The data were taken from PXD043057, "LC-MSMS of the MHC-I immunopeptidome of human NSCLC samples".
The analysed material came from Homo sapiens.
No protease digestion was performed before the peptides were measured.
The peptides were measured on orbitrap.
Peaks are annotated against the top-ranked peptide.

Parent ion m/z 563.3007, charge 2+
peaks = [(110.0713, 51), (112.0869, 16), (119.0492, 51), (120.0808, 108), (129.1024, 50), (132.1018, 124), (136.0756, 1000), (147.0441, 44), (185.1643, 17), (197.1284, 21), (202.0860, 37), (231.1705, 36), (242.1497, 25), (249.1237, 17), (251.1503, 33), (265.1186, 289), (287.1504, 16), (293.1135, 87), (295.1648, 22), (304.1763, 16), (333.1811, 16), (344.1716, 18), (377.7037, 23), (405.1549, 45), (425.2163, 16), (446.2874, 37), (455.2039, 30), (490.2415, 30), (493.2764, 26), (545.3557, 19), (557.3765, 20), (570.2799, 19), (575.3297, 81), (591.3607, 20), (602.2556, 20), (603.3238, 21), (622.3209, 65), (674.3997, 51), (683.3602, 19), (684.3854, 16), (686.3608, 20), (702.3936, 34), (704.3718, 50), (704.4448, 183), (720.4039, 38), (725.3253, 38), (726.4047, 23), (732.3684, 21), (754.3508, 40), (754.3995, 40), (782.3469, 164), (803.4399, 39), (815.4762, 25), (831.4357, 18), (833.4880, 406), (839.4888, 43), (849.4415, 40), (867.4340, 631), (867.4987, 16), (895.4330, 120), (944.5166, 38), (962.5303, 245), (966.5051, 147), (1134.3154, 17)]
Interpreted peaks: y1 +L 132.1018 | y2 +V 231.1705 | y5 +RGI 557.3765 | y6 +F 704.4448 | y7 +E 833.4880 | y8 +E 962.5303 | b2 +YE 293.1135 | b5 +EFR 725.3253 | b6 +G 782.3469 | b7 +I 895.4330 | y7-H2O 815.4762 | y8-H2O 944.5166 | a2 265.1186 | a6 754.3508 | a7 867.4340 | int(FR) 304.1763 | int(EFRG) 490.2415 | immonium R-NH3 112.0869 | immonium F 120.0808 | immonium Y 136.0756
Best hit: YEEFRGIVL
How sure: very strong, 99%
PTMs: none | Theoretical neutral mass: 1124.5866 Da | Precursor mass error: +0.2 ppm | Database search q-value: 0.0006 | Protein match: Dynein axonemal assembly factor 19 (DNAAF19, Q8IW40) | Species: Homo sapiens | Measured neutral mass: 1124.587 Da | Stretches of unproven order: none